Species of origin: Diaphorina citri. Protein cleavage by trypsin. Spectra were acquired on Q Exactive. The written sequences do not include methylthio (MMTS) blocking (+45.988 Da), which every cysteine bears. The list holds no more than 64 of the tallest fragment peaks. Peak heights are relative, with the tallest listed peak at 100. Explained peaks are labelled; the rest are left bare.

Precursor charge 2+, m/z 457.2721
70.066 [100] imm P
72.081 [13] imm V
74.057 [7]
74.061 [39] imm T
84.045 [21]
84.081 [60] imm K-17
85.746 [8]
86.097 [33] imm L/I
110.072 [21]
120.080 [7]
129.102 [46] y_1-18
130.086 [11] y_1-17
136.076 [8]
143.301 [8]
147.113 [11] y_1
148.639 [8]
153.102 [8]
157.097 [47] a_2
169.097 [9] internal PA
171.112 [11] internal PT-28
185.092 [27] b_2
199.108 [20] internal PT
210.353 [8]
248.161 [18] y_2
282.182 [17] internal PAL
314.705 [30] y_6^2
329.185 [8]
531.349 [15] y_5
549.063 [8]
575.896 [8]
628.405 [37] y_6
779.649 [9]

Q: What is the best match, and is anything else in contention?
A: {"SPTPALVTK": "99%"}

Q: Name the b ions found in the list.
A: b2.

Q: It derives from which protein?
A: PDZ and LIM domain protein Zasp-like (LOC103515161, A0A3Q0J5H7), residues 38 to 46.